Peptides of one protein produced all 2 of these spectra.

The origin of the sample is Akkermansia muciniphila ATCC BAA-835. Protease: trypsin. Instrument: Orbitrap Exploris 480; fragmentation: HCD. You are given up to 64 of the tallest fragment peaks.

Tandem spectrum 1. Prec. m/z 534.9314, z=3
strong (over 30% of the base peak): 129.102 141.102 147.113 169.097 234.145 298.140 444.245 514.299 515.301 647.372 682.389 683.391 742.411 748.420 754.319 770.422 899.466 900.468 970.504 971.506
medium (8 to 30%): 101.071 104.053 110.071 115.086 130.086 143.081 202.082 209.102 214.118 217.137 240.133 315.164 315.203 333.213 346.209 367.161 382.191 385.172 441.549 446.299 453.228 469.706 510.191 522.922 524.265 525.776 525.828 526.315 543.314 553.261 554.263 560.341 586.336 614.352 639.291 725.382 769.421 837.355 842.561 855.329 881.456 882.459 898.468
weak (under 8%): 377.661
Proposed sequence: MIHAADDTTSNIVSK
Confidence: firm, 99%
Peak identities:
mz,ion
147.113,y1+
234.145,y2+
333.213,y3+
446.299,y4+
560.341,y5+
647.372,y6+
748.420,y7+
382.191,b3+
453.228,b4+
524.265,b5+
639.291,b6+
754.319,b7+
377.661,b7++
129.102,y1-H2O+
130.086,y1-NH3+
315.203,y3-H2O+
543.314,y5-NH3+
837.355,b8-H2O+
469.706,b9-H2O++
217.137,a2+
315.164,internal SNI
104.053,M immonium
110.071,H immonium
Probable second peptide in the scan: AAALQAVPAEK, 2+, precursor 534.81. Ions: b2+ 143.081, b3+ 214.118, y4+ 444.245, y6+ 614.352, y7+ 742.411

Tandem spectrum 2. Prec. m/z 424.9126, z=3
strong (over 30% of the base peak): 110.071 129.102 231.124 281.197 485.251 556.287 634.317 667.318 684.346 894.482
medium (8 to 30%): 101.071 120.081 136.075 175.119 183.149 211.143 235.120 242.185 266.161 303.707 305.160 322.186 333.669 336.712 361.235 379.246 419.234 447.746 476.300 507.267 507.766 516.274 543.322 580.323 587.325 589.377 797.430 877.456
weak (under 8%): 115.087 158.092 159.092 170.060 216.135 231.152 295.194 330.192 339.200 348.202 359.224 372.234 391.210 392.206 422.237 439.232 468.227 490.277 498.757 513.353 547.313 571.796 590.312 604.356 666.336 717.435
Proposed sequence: LKHPLQAYFR
Confidence: firm, 99%
Peak identities:
mz,ion
175.119,y1+
322.186,y2+
485.251,y3+
556.287,y4+
684.346,y5+
797.430,y6+
894.482,y7+
447.746,y7++
516.274,y8++
580.323,y9++
242.185,b2+
379.246,b3+
476.300,b4+
589.377,b5+
295.194,b5++
717.435,b6+
359.224,b6++
158.092,y1-NH3+
305.160,y2-NH3+
468.227,y3-NH3+
667.318,y5-NH3+
877.456,y7-NH3+
439.232,y7-NH3++
507.766,y8-NH3++
361.235,b3-H2O+
419.234,parent-NH3+++
183.149,internal PL-CO
211.143,internal PL
235.120,internal HP
266.161,internal KH
339.200,internal PLQ
348.202,internal HPL
101.071,Q immonium
110.071,H immonium
120.081,F immonium
136.075,Y immonium

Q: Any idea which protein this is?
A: FeS assembly protein SufB (Amuc_0488, B2UNV6).

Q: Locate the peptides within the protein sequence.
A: LKHPLQAYFR (207-216), MIHAADDTTSNIVSK (344-358).

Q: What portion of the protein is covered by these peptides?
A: In residues: 25 of 478, or 5%.